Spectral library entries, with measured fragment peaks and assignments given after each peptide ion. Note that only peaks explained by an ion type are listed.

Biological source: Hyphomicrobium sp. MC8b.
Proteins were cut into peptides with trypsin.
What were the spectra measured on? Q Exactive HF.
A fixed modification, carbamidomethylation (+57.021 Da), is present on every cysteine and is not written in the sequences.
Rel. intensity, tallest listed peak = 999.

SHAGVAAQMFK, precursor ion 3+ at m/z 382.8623
- 84.045 | 215 immonium Q-NH3;
- 84.081 | 559 immonium K-NH3;
- 101.071 | 162 immonium Q;
- 104.053 | 64 immonium M;
- 110.071 | 272 immonium H;
- 120.081 | 999 immonium F;
- 129.102 | 571 y1-H2O;
- 130.086 | 308 y1-NH3;
- 147.113 | 517 y1;
- 200.103 | 159 internal-AQ;
- 225.097 | 453 b2;
- 294.179 | 227 y2;
- 296.135 | 186 b3;
- 353.157 | 274 b4;
- 424.231 | 117 a5;
- 425.225 | 115 y3;
- 452.225 | 168 b5;
- 523.258 | 62 b6;
- 536.249 | 345 y4-NH3
Chance of being right: 0.99

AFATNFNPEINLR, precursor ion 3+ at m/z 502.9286
- 120.081 | 999 immonium F;
- 158.093 | 54 y1-NH3;
- 175.119 | 211 y1;
- 191.118 | 324 a2;
- 199.107 | 109 internal-PE-CO;
- 216.098 | 55 internal-TN;
- 219.113 | 135 b2;
- 227.102 | 146 internal-PE;
- 228.134 | 38 internal-IN;
- 262.119 | 40 internal-NF;
- 288.204 | 24 y2;
- 290.150 | 24 b3;
- 371.218 | 65 y6++;
- 385.220 | 25 y3-NH3;
- 402.247 | 87 y3;
- 515.329 | 258 y4;
- 626.362 | 63 y5-H2O;
- 644.371 | 119 y5;
- 741.426 | 443 y6;
- 855.467 | 43 y7
Chance of being right: 0.99

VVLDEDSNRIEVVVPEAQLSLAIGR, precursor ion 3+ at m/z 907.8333
- 199.109 | 71 internal-PE-CO;
- 199.144 | 173 b2;
- 227.102 | 106 internal-PE;
- 229.118 | 31 internal-LD;
- 232.141 | 38 y2;
- 298.140 | 64 internal-PEA;
- 416.261 | 43 y4;
- 426.198 | 52 internal-PEAQ;
- 514.755 | 34 b9++;
- 529.346 | 47 y5;
- 577.833 | 46 y11++;
- 616.378 | 117 y6;
- 635.819 | 91 b11++;
- 729.462 | 94 y7;
- 857.522 | 80 y8;
- 928.558 | 203 y9;
- 1028.504 | 37 b9;
- 1057.594 | 60 y10;
- 1137.629 | 38 y11-NH3;
- 1141.583 | 36 b10;
- 1142.577 | 41 b10 isotope;
- 1154.654 | 999 y11;
- 1242.635 | 35 a11;
- 1253.722 | 97 y12;
- 1262.180 | 43 y23++;
- 1270.628 | 244 b11;
- 1352.783 | 40 y13;
- 1369.698 | 181 b12;
- 1440.771 | 75 a13;
- 1468.763 | 140 b13;
- 1539.844 | 113 a14;
- 1567.832 | 129 b14
Chance of being right: 0.99

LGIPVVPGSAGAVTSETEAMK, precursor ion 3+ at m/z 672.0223
- 143.118 | 211 a2;
- 147.113 | 340 y1;
- 171.112 | 171 b2;
- 200.104 | 162 internal-AGA;
- 224.103 | 187 internal-PGS-H2O;
- 242.113 | 220 internal-PGS;
- 278.153 | 256 y2;
- 296.196 | 476 internal-PVV;
- 302.134 | 238 internal-TEA;
- 349.189 | 294 y3;
- 367.235 | 159 internal-GIPV;
- 441.206 | 420 internal-PGSAGA;
- 579.280 | 316 y5;
- 579.386 | 238 b6;
- 708.319 | 224 y6;
- 795.357 | 667 y7;
- 896.405 | 999 y8;
- 995.469 | 361 y9;
- 1123.526 | 239 y11;
- 1435.658 | 170 y15
Chance of being right: 0.99